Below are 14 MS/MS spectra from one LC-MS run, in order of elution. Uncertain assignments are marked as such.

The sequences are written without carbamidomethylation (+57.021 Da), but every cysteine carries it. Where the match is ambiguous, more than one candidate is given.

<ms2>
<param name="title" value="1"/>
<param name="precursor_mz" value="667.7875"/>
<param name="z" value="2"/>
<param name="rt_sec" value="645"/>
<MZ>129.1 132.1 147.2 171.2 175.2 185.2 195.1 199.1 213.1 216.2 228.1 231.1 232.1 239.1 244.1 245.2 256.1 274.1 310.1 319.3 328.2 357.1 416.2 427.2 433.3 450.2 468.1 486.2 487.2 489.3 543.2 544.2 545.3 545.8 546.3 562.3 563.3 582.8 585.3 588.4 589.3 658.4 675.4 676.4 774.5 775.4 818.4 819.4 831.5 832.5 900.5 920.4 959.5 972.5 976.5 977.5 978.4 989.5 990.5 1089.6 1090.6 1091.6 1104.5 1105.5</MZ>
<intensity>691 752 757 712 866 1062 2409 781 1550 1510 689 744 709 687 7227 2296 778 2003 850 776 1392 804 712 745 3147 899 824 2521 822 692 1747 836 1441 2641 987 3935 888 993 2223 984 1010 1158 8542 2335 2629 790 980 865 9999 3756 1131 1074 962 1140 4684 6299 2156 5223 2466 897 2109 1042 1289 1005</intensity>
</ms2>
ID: unknown

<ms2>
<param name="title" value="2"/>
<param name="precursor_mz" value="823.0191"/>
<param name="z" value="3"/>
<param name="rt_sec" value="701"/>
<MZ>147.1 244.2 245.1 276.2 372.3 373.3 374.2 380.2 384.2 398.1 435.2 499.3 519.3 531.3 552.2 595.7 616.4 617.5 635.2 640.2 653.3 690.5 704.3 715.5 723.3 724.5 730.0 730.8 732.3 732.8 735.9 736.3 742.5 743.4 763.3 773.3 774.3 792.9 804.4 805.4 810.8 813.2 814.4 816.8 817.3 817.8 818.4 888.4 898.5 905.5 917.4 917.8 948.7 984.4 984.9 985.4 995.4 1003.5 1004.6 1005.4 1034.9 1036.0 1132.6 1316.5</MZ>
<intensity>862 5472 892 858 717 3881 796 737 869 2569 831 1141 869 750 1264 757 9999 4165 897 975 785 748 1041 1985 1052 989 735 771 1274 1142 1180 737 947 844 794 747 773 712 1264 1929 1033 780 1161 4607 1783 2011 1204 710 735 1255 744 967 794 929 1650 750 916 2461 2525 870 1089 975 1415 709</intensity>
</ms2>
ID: unidentified

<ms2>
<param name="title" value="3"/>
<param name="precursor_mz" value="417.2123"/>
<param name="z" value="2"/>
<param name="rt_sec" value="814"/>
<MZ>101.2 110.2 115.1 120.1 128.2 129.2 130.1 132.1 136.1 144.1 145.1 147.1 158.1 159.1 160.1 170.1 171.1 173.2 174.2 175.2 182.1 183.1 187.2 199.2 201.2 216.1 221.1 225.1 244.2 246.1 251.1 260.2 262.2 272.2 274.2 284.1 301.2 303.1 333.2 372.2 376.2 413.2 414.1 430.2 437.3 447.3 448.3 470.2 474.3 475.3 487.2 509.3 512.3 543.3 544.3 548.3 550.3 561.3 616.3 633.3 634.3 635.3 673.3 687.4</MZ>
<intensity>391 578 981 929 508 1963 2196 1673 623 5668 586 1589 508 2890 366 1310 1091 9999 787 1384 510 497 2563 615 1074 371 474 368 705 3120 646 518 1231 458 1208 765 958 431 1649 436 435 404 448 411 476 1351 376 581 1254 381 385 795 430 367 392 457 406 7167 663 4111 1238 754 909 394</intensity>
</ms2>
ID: SIWNADK
Match probability: 0.95
Modifications: none
Molecular formula: C37H56N10O12
Source protein: Zinc-ribbon domain-containing protein (Nmar_1188, A9A5S9)
Marked peaks:
m/z 173.2: a2+
m/z 633.3: y5+
m/z 159.1: Imm-W
m/z 130.1: y1-NH3+
m/z 129.2: y1-H2O+
m/z 333.2: y3+
m/z 147.1: y1+
m/z 447.3: y4+
m/z 634.3: y5+ isotope
m/z 262.2: y2+
m/z 201.2: b2+
m/z 244.2: y2-H2O+
m/z 616.3: y5-NH3+
m/z 430.2: y4-NH3+
m/z 687.4: b6+
m/z 544.3: a5+
m/z 448.3: y4+ isotope

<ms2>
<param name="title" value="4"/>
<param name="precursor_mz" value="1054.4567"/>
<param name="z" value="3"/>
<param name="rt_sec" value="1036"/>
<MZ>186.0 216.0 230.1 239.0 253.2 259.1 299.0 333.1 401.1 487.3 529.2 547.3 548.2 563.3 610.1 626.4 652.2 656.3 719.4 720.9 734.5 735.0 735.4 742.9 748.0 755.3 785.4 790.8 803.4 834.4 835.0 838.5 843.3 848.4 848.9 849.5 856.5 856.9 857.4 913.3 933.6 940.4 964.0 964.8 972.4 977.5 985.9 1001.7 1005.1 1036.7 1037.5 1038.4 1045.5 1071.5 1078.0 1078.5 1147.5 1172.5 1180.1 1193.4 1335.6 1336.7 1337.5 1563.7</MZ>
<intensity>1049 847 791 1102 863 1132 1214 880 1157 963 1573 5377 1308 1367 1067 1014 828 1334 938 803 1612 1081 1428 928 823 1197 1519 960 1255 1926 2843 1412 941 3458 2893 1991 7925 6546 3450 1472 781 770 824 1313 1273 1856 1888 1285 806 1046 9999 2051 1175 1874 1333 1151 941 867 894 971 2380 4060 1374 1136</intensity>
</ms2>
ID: no peptide assigned

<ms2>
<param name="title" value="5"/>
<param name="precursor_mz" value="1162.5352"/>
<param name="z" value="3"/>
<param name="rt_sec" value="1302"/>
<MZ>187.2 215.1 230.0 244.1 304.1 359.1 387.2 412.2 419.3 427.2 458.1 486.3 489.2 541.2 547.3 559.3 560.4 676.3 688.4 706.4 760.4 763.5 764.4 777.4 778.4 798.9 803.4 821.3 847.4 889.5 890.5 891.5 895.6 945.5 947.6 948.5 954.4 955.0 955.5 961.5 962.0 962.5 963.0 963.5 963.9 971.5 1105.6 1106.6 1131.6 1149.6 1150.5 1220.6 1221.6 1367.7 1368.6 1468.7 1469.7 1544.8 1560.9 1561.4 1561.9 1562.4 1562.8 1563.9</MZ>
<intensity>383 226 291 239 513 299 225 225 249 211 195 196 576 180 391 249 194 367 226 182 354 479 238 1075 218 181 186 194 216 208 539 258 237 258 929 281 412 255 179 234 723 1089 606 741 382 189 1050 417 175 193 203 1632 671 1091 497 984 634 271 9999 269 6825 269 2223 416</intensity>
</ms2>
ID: YAEGWPGERVYAGCIYIDDVEFECM(ox)KLAK
Match probability: 0.30
Alternative assignments: another sequence or form (0.70)
Marked peaks:
m/z 1220.6: y20++
m/z 1367.7: y11-H2O+
m/z 890.5: b8+
m/z 676.3: a6+
m/z 891.5: b8+ isotope
m/z 945.5: y15++
m/z 895.6: y7+

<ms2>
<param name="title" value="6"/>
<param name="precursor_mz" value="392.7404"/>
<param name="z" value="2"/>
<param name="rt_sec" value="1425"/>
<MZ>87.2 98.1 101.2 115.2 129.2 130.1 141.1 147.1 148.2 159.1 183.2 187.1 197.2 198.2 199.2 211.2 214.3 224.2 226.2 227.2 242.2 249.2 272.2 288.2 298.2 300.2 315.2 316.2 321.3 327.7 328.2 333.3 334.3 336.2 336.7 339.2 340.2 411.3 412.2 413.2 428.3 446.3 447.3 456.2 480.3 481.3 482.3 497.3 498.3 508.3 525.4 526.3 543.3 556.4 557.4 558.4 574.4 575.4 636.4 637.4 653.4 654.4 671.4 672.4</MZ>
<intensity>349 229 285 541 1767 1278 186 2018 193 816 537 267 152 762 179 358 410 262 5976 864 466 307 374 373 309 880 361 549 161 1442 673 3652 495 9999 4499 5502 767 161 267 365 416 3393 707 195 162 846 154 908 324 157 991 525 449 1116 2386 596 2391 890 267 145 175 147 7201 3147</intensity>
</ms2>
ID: unknown

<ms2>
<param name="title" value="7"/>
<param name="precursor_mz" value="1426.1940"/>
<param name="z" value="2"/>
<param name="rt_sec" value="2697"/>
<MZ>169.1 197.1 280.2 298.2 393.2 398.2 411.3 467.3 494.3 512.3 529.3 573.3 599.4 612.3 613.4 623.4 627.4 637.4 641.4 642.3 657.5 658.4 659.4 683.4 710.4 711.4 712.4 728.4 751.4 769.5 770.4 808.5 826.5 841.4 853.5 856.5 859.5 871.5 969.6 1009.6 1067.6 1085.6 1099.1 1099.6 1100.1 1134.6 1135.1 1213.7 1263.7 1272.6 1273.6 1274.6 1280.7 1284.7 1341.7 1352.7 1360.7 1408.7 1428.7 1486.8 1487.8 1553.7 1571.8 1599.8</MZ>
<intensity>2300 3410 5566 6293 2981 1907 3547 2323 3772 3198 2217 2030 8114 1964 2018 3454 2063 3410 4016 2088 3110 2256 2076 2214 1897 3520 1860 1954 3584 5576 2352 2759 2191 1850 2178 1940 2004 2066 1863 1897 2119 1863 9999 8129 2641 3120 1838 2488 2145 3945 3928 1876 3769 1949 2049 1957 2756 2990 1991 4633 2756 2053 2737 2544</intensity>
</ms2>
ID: NARYVSLTFSDSLDGQQITYKCER
Match probability: 0.55
Alternative assignments: another sequence or form (0.45)
Marked peaks:
m/z 169.1: b2-NH3+
m/z 1341.7: b12+
m/z 856.5: y6+
m/z 969.6: y7+

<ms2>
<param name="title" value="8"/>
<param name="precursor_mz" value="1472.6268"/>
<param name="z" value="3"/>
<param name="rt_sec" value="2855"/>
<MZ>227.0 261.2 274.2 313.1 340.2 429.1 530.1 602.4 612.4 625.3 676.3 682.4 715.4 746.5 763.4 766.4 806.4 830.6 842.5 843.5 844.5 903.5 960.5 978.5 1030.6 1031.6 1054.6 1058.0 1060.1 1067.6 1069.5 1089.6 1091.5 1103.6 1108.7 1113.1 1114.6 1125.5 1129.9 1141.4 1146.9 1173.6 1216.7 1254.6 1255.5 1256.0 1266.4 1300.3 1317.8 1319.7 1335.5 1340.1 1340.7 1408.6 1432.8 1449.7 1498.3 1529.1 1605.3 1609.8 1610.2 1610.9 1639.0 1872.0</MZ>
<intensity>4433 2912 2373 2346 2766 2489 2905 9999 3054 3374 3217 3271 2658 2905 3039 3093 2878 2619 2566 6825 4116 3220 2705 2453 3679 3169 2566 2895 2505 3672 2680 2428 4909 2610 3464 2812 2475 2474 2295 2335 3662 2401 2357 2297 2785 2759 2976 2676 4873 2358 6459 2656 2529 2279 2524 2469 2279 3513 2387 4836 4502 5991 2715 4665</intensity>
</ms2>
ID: unknown

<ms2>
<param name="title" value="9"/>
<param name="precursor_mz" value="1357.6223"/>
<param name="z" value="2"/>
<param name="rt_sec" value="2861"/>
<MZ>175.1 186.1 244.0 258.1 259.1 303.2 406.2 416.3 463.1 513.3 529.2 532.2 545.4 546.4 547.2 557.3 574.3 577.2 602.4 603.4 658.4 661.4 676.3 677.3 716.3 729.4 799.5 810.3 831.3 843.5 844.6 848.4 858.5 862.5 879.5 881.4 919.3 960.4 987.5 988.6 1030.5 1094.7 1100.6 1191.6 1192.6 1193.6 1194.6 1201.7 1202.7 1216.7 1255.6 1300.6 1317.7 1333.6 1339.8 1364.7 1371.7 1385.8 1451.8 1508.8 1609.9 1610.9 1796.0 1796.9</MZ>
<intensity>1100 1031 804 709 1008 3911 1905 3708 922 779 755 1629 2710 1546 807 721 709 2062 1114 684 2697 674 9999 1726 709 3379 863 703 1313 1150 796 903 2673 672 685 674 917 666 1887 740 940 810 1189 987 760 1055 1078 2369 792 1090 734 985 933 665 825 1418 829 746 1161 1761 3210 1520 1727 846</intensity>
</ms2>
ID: ALTHYQEHDDNPDAHGFVKSNYR
Match probability: 0.40
Alternative assignments: another sequence or form (0.60)
Marked peaks:
m/z 843.5: b7+
m/z 175.1: y1+
m/z 1193.6: b10-NH3+
m/z 844.6: b7+ isotope
m/z 258.1: a3+
m/z 810.3: y14++

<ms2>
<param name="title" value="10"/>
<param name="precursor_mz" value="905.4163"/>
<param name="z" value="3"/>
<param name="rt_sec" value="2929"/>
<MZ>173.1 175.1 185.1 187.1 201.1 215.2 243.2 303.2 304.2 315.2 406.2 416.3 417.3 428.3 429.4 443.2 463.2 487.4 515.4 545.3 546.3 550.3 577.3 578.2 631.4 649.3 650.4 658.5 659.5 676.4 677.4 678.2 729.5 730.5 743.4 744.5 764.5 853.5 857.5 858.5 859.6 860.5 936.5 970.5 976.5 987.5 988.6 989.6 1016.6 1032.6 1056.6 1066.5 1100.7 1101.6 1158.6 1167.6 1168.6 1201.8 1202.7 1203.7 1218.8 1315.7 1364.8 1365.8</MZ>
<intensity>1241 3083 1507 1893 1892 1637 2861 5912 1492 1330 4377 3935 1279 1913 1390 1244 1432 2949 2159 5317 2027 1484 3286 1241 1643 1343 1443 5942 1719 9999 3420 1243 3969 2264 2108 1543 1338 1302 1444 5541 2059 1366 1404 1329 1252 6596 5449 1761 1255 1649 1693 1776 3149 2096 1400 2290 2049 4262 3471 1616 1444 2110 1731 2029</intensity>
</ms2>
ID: unknown

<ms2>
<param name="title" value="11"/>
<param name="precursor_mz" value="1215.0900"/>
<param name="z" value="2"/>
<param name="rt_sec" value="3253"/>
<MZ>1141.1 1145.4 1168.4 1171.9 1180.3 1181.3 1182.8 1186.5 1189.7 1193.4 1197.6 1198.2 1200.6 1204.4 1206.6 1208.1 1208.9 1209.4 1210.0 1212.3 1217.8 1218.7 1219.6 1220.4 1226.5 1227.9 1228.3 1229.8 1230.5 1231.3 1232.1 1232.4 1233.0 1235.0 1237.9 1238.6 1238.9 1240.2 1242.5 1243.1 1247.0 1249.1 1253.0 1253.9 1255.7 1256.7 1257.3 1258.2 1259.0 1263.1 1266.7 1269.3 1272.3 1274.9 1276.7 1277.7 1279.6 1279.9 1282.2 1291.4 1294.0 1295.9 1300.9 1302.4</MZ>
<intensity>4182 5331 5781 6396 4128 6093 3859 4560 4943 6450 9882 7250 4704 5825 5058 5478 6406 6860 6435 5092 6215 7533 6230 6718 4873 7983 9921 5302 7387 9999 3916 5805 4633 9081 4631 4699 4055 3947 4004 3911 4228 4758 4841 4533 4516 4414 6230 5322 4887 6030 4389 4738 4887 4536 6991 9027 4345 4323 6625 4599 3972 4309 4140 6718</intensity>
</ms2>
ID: EIDENM(ox)VLDLNNGSYKLGNFK
Match probability: 0.35
Alternative assignments: another sequence or form (0.65)
Marked peaks: no assignments

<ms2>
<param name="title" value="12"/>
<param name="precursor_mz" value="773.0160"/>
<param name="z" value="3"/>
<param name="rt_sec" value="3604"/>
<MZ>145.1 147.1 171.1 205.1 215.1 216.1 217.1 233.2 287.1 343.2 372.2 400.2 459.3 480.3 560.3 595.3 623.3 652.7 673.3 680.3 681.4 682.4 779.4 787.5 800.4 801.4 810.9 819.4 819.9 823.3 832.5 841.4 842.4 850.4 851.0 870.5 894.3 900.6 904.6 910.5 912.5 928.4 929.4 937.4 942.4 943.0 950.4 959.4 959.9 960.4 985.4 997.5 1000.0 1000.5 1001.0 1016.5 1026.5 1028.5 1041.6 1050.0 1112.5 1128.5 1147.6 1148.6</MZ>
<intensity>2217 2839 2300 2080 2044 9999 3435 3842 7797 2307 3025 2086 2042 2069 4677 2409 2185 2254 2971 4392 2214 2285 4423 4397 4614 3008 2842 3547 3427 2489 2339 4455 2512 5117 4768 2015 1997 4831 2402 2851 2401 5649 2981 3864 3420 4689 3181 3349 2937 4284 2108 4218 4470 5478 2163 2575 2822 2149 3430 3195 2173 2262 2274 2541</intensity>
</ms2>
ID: not identified

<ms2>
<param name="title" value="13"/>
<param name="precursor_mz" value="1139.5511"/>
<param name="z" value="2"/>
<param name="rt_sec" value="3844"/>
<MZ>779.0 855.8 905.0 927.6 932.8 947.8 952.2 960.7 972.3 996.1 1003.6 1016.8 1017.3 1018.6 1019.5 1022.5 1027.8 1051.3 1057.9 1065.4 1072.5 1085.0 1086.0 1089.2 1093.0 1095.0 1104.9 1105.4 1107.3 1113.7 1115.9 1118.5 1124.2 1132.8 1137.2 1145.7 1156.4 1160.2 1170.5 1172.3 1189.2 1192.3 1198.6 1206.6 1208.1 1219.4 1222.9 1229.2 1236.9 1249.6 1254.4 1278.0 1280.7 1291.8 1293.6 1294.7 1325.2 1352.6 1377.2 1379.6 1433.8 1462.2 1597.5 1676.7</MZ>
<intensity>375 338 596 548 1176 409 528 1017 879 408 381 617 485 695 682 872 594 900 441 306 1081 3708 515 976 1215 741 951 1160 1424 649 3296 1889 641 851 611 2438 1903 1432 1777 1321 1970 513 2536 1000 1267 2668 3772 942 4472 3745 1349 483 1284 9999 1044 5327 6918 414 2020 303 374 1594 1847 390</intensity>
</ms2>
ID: MEDLIDEAADYVLELASPQR
Match probability: 0.60
Alternative assignments: another sequence or form (0.40)
Marked peaks:
m/z 952.2: y17++
m/z 1676.7: y15+

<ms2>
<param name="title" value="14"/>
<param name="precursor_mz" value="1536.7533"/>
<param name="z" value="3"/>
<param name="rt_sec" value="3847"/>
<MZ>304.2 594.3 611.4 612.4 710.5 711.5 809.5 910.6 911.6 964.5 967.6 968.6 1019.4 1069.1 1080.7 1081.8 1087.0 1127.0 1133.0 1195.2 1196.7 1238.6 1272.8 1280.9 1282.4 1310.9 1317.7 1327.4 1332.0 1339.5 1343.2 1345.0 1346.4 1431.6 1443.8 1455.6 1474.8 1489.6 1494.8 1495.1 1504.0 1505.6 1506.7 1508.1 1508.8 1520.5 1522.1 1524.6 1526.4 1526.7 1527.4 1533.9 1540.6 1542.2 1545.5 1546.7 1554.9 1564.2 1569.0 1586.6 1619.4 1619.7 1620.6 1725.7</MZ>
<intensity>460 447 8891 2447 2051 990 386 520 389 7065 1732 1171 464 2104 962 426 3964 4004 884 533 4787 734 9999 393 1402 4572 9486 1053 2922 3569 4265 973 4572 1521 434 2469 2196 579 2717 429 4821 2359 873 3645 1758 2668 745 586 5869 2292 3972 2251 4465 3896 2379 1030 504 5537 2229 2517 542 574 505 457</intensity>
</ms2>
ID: unassigned

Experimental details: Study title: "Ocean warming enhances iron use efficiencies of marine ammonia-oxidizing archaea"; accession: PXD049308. Species of origin: Nitrosopumilus maritimus SCM1. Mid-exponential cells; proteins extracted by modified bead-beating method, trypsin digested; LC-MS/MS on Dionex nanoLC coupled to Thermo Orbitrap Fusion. Sample conditions: strain: SCM1; material: whole cells; medium: trace metal clean medium with 1 mM ammonia. The protease used was trypsin. Note that the instrument was Orbitrap Fusion. Low-resolution MS/MS; allow 0.5 m/z on fragment masses.